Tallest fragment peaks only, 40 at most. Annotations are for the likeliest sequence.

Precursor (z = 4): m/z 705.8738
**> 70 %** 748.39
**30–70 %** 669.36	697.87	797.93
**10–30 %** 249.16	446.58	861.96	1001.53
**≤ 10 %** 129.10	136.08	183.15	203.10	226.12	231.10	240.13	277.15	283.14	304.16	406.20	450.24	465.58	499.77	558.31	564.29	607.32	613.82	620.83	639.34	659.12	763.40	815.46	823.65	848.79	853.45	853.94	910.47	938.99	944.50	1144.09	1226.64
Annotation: 136.08 [imm. Y], 226.12 [int PQ], 240.13 [int PAA], 249.16 [a2], 277.15 [b2], 283.14 [int GPQ], 304.16 [y2], 406.20 [b3], 446.58 [y12+++], 450.24 [y8++], 465.58 [y13+++], 499.77 [y9++], 564.29 [y10++], 607.32 [y17+++], 613.82 [b11++], 620.83 [y11++], 669.36 [y12++], 697.87 [y13++], 748.39 [y14++], 797.93 [y15++], 815.46 [b7], 848.79 [y24+++], 853.45 [y16-NH3++], 861.96 [y16++], 910.47 [y17++], 938.99 [y18++], 944.50 [b8], 1001.53 [b9], 1144.09 [y22++], 1226.64 [b11]
Ranked matches:
#1 IYEKPLAEGPQVTGPIEVPAARAEER, probability 99%
Modifications: none | Formula: C125H202N34O40 | Theoretical neutral mass: 2819.4818 Da | Source protein: Cysteine-rich protein 2 (CRIP2, P52943) | Protein positions: 76-101 | Precursor neutral mass: 2819.466 Da | Residues whose order the peaks leave open: I1-Y2, P5-A7, P19-E24, E25-R26

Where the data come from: The biological source of the sample is Homo sapiens. Acquired with HCD fragmentation.